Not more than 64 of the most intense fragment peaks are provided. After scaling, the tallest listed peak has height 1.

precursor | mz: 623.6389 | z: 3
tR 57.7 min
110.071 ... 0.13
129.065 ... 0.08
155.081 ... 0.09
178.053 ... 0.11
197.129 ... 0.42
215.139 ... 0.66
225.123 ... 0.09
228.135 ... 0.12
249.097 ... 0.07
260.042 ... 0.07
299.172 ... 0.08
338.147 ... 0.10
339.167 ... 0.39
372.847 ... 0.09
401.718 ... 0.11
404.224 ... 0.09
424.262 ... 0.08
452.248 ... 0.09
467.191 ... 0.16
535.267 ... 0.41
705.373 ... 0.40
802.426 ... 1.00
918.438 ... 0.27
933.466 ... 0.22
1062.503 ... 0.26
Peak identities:
m/z 110.071: H immonium
m/z 155.081: internal PG
m/z 215.139: a2
m/z 225.123: b2-18
m/z 228.135: internal IN
m/z 299.172: internal NLA
m/z 338.147: internal AEH
m/z 339.167: b3-18
m/z 401.718: y7^2
m/z 404.224: y3
m/z 452.248: b4-18
m/z 467.191: internal AEHE
m/z 535.267: y4
m/z 705.373: y6
m/z 802.426: y7
m/z 918.438: b8-18
m/z 933.466: y8
m/z 1062.503: y9
Possible peptides:
- EINLAEHEMPGLMQTR | 90%
Modifications: none; Monoisotopic mass: 1867.8921 Da; Precursor error: +1.5 ppm; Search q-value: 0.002; Measured neutral mass: 1867.895 Da; Order not fixed by the main ion series: E1-H7, G11-L12, Q14-R16

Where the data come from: Conditions of this sample: organism: Medusavirus; material: purified virus particles; extract: whole virion proteins, tryptic digest; genome: AP018495. Digestion of the proteins employed trypsin. The instrument was Q Exactive Plus.